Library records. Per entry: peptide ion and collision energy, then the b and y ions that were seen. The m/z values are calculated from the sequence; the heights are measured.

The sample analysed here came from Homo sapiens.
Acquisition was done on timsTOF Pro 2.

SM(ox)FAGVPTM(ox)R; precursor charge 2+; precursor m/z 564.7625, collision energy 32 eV
235.075 / 54 <b2>
382.143 / 43 <b3>
423.202 / 28 <y3>
453.180 / 35 <b4>
510.202 / 50 <b5>
520.255 / 63 <y4>
619.323 / 23 <y5>
676.345 / 63 <y6>
747.382 / 100 <y7>
894.450 / 55 <y8>

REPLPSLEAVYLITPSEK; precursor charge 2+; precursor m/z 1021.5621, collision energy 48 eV
363.187 / 30 <y3>
460.240 / 51 <y4>
561.288 / 100 <y5>
674.372 / 44 <y6>
787.456 / 42 <y7>
922.499 / 38 <b8>
993.536 / 24 <b9>
1049.588 / 6 <y9>
1092.605 / 26 <b10>
1368.752 / 16 <b12>
1481.836 / 54 <b13>
1582.884 / 39 <b14>

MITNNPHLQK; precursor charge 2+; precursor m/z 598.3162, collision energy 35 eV
275.171 / 88 <y2>
388.255 / 51 <y3>
460.222 / 57 <b4>
525.314 / 74 <y4>
574.265 / 100 <b5>
622.367 / 71 <y5>
736.410 / 43 <y6>
850.453 / 30 <y7>
921.461 / 25 <b8>
951.501 / 77 <y8>
1064.585 / 57 <y9>

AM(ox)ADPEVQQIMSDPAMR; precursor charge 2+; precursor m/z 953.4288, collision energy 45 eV
405.144 / 19 <b4>
474.249 / 38 <y4>
589.276 / 25 <y5>
631.239 / 100 <b6>
676.308 / 40 <y6>
730.308 / 64 <b7>
807.349 / 36 <y7>
858.366 / 19 <b8>
920.433 / 8 <y8>
986.425 / 50 <b9>
1048.491 / 18 <y9>
1099.509 / 38 <b10>
1176.550 / 44 <y10>
1230.549 / 47 <b11>
1275.618 / 6 <y11>
1432.608 / 32 <b13>
1501.714 / 16 <y13>

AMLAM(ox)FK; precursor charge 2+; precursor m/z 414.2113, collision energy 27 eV
316.169 / 87 <b3>
441.217 / 100 <y3>
512.254 / 80 <y4>
625.338 / 20 <y5>
681.310 / 9 <b6>
756.378 / 65 <y6>

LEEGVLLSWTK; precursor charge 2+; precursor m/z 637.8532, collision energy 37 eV
243.134 / 100 <b2>
372.177 / 47 <b3>
429.198 / 31 <b4>
434.240 / 38 <y3>
521.272 / 91 <y4>
528.266 / 44 <b5>
634.356 / 54 <y5>
641.350 / 20 <b6>
747.440 / 46 <y6>
846.508 / 54 <y7>
903.530 / 49 <y8>
1032.572 / 90 <y9>
1161.615 / 23 <y10>

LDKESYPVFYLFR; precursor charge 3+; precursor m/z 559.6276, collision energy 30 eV
322.187 / 78 <y2>
417.206 / 82 <b7++>
435.271 / 79 <y3>
486.256 / 48 <b4>
573.288 / 62 <b5>
598.335 / 93 <y4>
724.882 / 71 <y11++>
736.351 / 68 <b6>
745.403 / 100 <y5>
782.396 / 76 <y12++>
844.472 / 41 <y6>
932.472 / 47 <b8>
941.524 / 32 <y7>
1079.541 / 9 <b9>

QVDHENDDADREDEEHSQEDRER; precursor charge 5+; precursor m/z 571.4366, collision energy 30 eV
288.148 / 100 <y4++>
460.215 / 87 <y7++>
528.745 / 66 <y8++>
609.263 / 50 <b5>
704.332 / 50 <y5>
715.301 / 69 <y11++>
770.301 / 69 <b13++>
834.822 / 39 <b14++>
838.333 / 57 <b7>

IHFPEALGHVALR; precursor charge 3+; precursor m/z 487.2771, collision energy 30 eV
251.150 / 62 <b2>
298.187 / 36 <y5++>
359.240 / 38 <y3>
383.240 / 28 <y7++>
398.219 / 18 <b3>
418.759 / 52 <y8++>
458.309 / 26 <y4>
483.280 / 32 <y9++>
531.806 / 56 <y10++>
595.367 / 100 <y5>
605.341 / 50 <y11++>
624.314 / 27 <b5>
652.389 / 71 <y6>
695.351 / 54 <b6>
765.473 / 57 <y7>
836.510 / 36 <y8>
865.457 / 36 <b8>
965.553 / 36 <y9>
1062.605 / 54 <y10>

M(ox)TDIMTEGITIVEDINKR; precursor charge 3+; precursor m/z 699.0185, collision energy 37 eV
530.341 / 71 <y4>
600.851 / 10 <y10++>
693.883 / 74 <y12++>
709.290 / 47 <b6>
744.407 / 74 <y13++>
774.410 / 78 <y6>
809.927 / 86 <y14++>
866.469 / 100 <y15++>
873.479 / 89 <y7>
986.563 / 37 <y8>
1008.438 / 78 <b9>
1257.716 / 45 <y11>

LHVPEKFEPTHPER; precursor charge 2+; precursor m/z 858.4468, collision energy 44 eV
251.150 / 58 <b2>
350.219 / 100 <b3>
704.409 / 44 <b6>
736.374 / 70 <y6>
865.416 / 42 <y7>
980.520 / 60 <b8>
1012.485 / 46 <y8>
1077.573 / 56 <b9>
1140.580 / 53 <y9>
1366.675 / 85 <y11>
1465.743 / 7 <y12>

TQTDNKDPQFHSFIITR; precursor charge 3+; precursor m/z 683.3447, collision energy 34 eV
230.114 / 83 <b2>
331.161 / 23 <b3>
389.251 / 32 <y3>
623.341 / 67 <y10++>
649.403 / 58 <y5>
688.326 / 43 <b6>
736.435 / 58 <y6>
801.923 / 70 <y13++>
803.353 / 50 <b7>
873.494 / 100 <y7>
909.960 / 72 <y15++>
1175.533 / 25 <b10>
1245.674 / 38 <y10>

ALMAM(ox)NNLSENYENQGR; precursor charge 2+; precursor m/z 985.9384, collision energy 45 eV
360.199 / 56 <y3>
474.242 / 64 <y4>
534.241 / 57 <b5>
603.284 / 64 <y5>
648.284 / 69 <b6>
762.327 / 62 <b7>
766.348 / 52 <y6>
875.411 / 100 <b8>
880.391 / 49 <y7>
962.443 / 44 <b9>
1009.433 / 36 <y8>
1096.465 / 28 <y9>
1205.529 / 79 <b11>
1209.549 / 23 <y10>
1323.592 / 65 <y11>
1368.592 / 44 <b12>
1497.635 / 17 <b13>